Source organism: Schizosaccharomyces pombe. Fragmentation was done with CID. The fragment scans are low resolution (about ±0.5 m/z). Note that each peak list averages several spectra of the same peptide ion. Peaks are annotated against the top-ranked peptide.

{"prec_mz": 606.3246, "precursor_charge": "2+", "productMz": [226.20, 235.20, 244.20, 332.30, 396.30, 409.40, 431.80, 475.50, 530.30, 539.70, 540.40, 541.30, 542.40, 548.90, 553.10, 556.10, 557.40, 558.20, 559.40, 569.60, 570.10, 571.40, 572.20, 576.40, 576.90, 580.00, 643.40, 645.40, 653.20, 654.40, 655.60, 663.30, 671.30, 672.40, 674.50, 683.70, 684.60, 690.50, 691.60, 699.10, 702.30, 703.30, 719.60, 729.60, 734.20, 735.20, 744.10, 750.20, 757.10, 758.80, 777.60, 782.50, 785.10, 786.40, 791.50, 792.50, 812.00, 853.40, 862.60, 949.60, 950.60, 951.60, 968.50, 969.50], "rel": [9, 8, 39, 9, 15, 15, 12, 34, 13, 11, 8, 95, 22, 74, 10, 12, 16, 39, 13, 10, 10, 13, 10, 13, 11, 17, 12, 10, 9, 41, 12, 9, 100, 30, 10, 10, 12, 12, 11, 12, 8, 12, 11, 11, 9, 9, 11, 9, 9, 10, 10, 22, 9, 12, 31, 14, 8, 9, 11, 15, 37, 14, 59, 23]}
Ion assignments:
y2: 244.20
y5: 541.30
y6: 654.40
y7: 791.50
y7(2+): 396.30
y8: 862.60
y8(2+): 431.80
y9: 949.60
y9(2+): 475.50
y10(2+): 548.90
b5: 558.20
b6: 671.30
b9: 968.50
y2-18: 226.20
a2: 235.20
y5 isotope: 542.40
y6 isotope: 655.60
b6 isotope: 672.40
y7 isotope: 792.50
b9 isotope: 969.50
Candidates, best first:
- DFSAHIPSIPK	near certain, 99%
Modifications: none | Chemical formula: C56H86N14O16 | Calculated mass: 1210.6346 Da | Matched intensity: 57% | Protein: Probable UTP--glucose-1-phosphate uridylyltransferase (fyu1, P78811) | Residues: 439-449 | Residues the ladder does not order: P7-I9, P10-K11